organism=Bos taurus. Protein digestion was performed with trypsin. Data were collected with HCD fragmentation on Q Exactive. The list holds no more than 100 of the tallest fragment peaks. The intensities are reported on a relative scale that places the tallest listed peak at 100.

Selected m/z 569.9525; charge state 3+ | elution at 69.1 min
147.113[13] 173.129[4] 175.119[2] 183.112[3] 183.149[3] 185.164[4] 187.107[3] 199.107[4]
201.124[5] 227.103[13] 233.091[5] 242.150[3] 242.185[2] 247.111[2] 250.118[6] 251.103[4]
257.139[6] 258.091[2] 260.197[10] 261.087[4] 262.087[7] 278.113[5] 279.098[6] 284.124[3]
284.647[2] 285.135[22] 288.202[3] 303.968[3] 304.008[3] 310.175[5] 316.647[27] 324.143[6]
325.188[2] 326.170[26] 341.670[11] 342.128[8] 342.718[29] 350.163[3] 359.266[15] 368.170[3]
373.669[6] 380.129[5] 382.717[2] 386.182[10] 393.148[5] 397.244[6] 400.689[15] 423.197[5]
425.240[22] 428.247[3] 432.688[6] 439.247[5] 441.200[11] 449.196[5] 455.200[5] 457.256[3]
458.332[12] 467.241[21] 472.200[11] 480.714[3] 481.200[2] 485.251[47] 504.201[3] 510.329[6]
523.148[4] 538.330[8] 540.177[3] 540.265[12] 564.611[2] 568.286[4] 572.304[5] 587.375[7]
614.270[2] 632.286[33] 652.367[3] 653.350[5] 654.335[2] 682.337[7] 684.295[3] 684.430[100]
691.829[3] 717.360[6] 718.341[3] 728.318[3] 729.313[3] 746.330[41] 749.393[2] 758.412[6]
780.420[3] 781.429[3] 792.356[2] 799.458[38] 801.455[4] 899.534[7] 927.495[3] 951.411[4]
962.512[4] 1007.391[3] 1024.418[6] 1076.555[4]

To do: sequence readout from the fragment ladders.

The precursor m/z of 569.9525 at charge 3+ translates to a neutral mass of 1706.836 Da.

For the y series, read from the C-terminus and start from water plus a proton (19.018):
y1 147.113: +128.095 = K
y2 260.197: +113.084 = L/I
y3 359.266: +99.069 = V
y4 458.332: +99.066 = V
y5 587.375: +129.043 = E
y6 684.430: +97.055 = P
y7 799.458: +115.028 = D
y8 962.512: +163.054 = Y
y9 1076.555: +114.043 = N
Last y ion to whole peptide (MH+): 631.29 = an unread stretch

b series (read from the N-terminus; start 1.007, a proton):
b2 285.135: +284.128 = a gap that could be F + H
b3 386.182: +101.047 = T
b4 485.251: +99.069 = V
b5 632.286: +147.035 = M(+15.99)
b6 746.330: +114.044 = N
b8 1024.418: +278.088 = a gap that could be D + Y, or M + M(+15.99)

Together the steps give (284.128 Da)TVM(+15.99)NYDPEVVLK, with each open stretch written as its mass. Any L could be I.

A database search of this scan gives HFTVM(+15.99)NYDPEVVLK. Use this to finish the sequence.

284.128 Da is HF, whose residues add up to 284.127.
Calculated mass 1706.834 Da; observed 1706.836 Da.

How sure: very high, 99%
Peak identities: 147.113 (y1), 173.129 (int(TV-CO)), 183.112 (int(TV-H2O)), 199.107 (int(PE-CO)), 201.124 (int(TV)), 227.103 (int(PE)), 242.185 (y2-H2O), 247.111 (int(VM(+15.99))), 250.118 (int(NY-CO)), 251.103 (int(YD-CO)), 257.139 (a2), 260.197 (y2), 262.087 (int(M(+15.99)N)), 278.113 (int(NY)), 279.098 (int(YD)), 285.135 (b2), 316.647 (b5²⁺), 326.170 (int(PEV)), 342.128 (int(DPE)), 342.718 (y6²⁺), 359.266 (y3), 368.170 (b3-H2O), 373.669 (b6²⁺), 386.182 (b3), 425.240 (int(PEVV)), 441.200 (int(DPEV)), 455.200 (b7²⁺), 457.256 (a4), 458.332 (y4), 467.241 (b4-H2O), 485.251 (b4), 504.201 (b8-NH3²⁺), 540.177 (int(M(+15.99)NYD)), 568.286 (b5-CH4SO), 587.375 (y5), 614.270 (b5-H2O), 632.286 (b5), 684.430 (y6), 728.318 (b6-H2O), 746.330 (b6), 799.458 (y7), 962.512 (y8), 1007.391 (b8-NH3), 1024.418 (b8), 1076.555 (y9)